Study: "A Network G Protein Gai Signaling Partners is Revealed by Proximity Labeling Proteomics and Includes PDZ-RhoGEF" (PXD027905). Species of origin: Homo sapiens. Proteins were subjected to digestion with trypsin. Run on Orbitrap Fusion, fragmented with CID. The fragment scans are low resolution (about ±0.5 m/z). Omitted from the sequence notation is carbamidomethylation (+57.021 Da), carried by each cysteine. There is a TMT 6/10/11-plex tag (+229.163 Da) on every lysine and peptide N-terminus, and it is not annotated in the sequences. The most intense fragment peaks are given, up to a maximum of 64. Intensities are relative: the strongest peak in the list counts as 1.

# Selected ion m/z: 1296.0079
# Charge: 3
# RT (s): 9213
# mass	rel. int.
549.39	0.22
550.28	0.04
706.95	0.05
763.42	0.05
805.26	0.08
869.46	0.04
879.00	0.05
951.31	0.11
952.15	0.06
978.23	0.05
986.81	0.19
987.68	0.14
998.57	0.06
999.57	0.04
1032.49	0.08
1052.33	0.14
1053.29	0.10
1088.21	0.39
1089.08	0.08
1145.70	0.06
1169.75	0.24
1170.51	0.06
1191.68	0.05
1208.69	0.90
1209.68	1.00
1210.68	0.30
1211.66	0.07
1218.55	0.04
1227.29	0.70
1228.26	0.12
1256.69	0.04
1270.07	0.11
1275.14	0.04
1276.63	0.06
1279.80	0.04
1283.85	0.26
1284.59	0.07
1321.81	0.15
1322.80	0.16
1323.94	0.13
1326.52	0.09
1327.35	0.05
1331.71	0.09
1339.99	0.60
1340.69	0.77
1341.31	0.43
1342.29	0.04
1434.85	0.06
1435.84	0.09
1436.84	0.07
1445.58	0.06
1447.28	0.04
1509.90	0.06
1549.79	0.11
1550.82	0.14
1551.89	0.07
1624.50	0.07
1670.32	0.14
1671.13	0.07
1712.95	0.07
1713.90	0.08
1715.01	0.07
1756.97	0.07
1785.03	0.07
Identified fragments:
ion	m/z
y8	1208.69
b22(2+)	1339.99
b3	549.39
b16(2+)	986.81
y9	1321.81
b17(2+)	1052.33
y11	1549.79
b15(2+)	951.31
b24-H2O(2+)	1435.84
b8	1032.49
y12 M+1	1713.90
y12	1712.95
y6	998.57
b9	1145.70
y10	1434.85
y8-NH3	1191.68
b3 M+1	550.28
y5	869.46
y6 M+1	999.57
Best candidate: GFDPVSTVLHELTFQAMAYDLLPIENDTYK (prob. 90%)
Mods: only the fixed ones
Molecular formula: C173[13C]8H275N37[15N]2O53S
Monoisotopic mass: 3884.9952 Da
Intensity explained: 31%
Cleavages seen: 13 of 29
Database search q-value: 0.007
Protein's organism: Homo sapiens
Stretches of unproven order: G1-D3, P4-V8, H10-Q15, P23-I24, N26-K30